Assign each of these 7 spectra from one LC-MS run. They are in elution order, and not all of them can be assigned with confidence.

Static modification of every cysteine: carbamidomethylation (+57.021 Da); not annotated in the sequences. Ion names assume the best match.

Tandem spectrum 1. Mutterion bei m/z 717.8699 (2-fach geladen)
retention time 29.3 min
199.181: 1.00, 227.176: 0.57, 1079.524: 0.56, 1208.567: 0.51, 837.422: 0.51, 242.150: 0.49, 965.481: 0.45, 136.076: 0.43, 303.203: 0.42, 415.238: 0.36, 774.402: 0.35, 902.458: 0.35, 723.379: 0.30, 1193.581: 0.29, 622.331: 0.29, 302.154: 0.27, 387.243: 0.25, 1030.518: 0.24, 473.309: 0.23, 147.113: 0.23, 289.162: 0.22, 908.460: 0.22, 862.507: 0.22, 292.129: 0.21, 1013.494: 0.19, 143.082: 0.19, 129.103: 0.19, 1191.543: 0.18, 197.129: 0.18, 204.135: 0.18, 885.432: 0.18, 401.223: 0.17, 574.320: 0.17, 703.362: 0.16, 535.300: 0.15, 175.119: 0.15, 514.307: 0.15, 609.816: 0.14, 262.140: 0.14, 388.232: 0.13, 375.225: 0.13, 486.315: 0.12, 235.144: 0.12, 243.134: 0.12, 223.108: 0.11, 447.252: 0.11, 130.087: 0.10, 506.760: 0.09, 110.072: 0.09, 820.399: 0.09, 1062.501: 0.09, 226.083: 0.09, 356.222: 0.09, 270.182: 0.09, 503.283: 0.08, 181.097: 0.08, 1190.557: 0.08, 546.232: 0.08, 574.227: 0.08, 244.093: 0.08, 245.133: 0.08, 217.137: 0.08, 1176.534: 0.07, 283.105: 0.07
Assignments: y1 +K 147.113 | y2 +D 262.140 | y3 +L 375.225 | y4 +Q 503.283 | y5 +A 574.320 | y6 +E 703.362 | y7 +A 774.402 | y8 +Q 902.458 | y9 +Q 1030.518 | y10 +Y 1193.581 | b2 +AA 143.082 | b3 +V 242.150 | y1-H2O 129.103 | y1-NH3 130.087 | y8-NH3 885.432 | y9-NH3 1013.494 | y9-H2O++ 506.760 | imm Y 136.076
Peptide call: AAVYQQAEAQLDK
Conf.: 90%
Modified residues: none
Precursor error: +7.1 ppm
Intensity explained: 29%
Likely also present: LLENGANTSFVNR, 2+, precursor 717.87. Ions: y1 175.119 | b2 227.176 | y2 289.162 | b3 356.222 | y3 388.232 | y4 535.300 | y5 622.331 | y6 723.379 | y7 837.422 | y8 908.460 | y9 965.481 | y10 1079.524 | y11 1208.567

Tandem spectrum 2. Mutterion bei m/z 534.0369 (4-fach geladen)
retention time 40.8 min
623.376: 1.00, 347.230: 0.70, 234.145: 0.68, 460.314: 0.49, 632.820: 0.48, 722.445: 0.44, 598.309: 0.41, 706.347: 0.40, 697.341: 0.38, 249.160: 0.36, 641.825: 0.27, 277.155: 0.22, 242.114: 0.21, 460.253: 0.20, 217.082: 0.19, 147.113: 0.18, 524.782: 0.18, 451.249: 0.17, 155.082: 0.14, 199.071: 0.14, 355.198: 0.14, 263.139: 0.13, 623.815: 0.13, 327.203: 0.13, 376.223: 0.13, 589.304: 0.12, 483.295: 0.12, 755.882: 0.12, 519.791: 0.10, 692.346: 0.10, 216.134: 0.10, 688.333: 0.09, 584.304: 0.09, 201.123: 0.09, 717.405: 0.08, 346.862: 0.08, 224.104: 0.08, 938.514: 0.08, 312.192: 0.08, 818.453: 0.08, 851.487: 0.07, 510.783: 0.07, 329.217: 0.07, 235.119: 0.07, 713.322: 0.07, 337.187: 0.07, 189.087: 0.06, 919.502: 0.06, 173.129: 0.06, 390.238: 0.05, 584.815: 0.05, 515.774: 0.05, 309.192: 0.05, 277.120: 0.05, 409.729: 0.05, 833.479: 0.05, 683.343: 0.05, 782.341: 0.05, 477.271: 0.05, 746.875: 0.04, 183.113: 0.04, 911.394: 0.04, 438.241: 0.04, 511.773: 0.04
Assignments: none
Peptide call: unassigned

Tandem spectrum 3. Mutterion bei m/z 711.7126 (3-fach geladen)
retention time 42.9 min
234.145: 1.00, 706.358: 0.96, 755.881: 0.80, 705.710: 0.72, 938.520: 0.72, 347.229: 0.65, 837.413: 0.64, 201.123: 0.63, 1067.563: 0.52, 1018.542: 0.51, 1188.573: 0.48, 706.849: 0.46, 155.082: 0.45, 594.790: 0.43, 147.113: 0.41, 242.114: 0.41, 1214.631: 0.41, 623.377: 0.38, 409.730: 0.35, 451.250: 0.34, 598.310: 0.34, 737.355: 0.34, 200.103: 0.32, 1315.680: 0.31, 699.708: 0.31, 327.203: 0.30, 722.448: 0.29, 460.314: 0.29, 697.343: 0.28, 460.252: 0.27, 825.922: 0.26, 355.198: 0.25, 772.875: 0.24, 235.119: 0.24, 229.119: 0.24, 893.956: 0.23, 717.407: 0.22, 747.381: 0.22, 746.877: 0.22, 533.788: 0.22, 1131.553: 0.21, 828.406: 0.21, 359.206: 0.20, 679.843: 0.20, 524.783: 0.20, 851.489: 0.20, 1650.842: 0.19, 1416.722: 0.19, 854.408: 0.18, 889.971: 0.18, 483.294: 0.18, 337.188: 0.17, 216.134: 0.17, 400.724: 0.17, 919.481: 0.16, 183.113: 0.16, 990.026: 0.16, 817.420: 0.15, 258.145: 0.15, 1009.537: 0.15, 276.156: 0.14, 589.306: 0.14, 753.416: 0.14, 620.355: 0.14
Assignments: none
Peptide call: unidentified

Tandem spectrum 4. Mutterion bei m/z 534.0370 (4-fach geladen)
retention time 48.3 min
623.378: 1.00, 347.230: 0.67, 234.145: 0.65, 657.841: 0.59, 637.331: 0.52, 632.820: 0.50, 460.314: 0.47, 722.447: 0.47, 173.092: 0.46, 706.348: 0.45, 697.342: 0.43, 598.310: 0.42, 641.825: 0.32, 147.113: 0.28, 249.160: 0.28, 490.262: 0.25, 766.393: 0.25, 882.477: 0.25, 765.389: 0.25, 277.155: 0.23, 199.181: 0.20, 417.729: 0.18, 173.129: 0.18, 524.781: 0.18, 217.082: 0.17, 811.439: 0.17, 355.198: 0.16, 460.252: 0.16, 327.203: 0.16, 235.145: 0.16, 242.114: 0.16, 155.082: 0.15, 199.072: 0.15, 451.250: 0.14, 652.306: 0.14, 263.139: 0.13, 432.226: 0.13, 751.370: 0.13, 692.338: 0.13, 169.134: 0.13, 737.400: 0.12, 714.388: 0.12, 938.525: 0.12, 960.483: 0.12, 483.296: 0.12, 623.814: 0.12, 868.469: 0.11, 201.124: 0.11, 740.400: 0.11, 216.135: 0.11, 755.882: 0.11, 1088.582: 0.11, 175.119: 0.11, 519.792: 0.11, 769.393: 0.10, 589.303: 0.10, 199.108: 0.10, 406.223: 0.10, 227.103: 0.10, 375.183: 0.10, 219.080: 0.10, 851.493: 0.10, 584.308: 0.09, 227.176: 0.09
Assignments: none
Peptide call: no reliable match

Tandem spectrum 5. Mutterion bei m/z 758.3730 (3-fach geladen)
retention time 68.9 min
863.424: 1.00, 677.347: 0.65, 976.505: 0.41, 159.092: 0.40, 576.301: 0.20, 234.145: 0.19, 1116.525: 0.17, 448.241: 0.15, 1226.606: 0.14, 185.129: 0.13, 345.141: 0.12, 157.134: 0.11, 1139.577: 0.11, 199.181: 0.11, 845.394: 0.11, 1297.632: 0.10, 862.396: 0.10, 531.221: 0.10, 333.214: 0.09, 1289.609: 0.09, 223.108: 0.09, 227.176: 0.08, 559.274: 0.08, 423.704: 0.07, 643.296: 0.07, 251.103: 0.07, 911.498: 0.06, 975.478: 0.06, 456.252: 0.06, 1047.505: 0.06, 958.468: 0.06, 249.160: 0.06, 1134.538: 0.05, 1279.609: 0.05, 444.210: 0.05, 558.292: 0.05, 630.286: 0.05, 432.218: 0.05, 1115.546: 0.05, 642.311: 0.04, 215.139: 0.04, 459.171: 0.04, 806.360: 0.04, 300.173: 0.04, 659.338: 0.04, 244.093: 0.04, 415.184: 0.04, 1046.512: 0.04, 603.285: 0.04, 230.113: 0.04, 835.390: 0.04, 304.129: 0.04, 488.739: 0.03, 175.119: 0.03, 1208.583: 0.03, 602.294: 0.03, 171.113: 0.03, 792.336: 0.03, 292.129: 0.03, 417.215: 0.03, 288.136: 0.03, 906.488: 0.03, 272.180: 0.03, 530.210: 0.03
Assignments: y2 +SK 234.145 | y3 +V 333.214 | y4 +D 448.241 | y5 +Q 576.301 | y6 +T 677.347 | y7 +W 863.424 | y7++ 432.218 | y8 +L 976.505 | y9 +Y 1139.577 | y10 +S 1226.606 | b2 +LA 185.129 | b6 642.311 | b8 +YG 862.396 | b9 +L 975.478 | b10 +A 1046.512 | y5-H2O 558.292 | y5-NH3 559.274 | y6-H2O 659.338 | y7-NH3++ 423.704 | b11-H2O 1115.546 | b11-NH3 1116.525 | a2 157.134 | internal GL 171.113 | internal SY-CO 223.108 | internal TQ 230.113 | internal QD 244.093 | internal SY 251.103 | internal LW-CO 272.180 | internal WT 288.136 | internal LW 300.173 | internal TQD 345.141 | internal TQDV 444.210 | internal WTQD 531.221 | imm W 159.092 | b10 13C 1047.505
Peptide call: LANDVEYGLASYLWTQDVSK picked at isotope +1
Conf.: 90%
Modified residues: none
Intensity explained: 77%

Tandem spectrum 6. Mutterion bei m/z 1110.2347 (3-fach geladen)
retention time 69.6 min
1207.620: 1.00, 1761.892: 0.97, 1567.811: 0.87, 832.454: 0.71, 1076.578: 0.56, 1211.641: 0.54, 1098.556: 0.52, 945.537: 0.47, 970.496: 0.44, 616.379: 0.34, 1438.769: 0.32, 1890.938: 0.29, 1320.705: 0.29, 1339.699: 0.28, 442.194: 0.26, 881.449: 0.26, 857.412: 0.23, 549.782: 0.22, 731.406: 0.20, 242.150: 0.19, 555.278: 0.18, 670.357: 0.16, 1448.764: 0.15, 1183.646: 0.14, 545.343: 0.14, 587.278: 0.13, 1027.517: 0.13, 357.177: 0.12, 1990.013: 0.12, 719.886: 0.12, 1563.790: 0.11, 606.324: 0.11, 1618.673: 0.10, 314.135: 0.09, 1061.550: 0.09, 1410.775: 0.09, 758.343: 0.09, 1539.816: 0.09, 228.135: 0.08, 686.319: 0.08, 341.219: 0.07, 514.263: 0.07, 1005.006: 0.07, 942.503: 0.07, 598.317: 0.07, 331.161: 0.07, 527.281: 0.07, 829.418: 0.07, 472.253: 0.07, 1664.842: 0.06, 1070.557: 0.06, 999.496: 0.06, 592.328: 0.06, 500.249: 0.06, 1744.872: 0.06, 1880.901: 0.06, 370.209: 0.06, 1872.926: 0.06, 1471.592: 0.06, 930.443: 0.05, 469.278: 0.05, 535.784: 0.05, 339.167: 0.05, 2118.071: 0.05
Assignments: none
Peptide call: no reliable match

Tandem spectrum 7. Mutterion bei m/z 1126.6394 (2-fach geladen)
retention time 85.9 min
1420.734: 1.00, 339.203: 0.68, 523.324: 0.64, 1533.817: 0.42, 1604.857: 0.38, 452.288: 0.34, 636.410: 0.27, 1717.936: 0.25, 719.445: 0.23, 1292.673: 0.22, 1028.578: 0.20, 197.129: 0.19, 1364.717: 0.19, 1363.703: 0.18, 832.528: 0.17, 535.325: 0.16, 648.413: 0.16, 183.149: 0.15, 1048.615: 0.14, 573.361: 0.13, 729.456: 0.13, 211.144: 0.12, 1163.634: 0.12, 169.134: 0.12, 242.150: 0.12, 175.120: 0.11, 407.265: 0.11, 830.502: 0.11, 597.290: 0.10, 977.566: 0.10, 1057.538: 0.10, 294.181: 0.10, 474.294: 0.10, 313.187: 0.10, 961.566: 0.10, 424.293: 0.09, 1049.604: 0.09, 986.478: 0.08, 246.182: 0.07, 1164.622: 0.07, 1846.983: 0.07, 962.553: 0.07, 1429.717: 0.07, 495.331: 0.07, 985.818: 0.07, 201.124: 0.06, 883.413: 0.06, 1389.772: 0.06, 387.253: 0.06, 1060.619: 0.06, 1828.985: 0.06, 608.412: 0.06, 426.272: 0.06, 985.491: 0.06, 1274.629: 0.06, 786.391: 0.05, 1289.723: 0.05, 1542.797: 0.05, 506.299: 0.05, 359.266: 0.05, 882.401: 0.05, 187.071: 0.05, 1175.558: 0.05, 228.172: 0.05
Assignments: none
Peptide call: no confident match

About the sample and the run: The sample comes from Photorhabdus laumondii. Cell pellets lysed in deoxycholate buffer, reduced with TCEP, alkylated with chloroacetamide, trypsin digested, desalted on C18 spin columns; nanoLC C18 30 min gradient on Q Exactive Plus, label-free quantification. Cleavage enzyme: trypsin.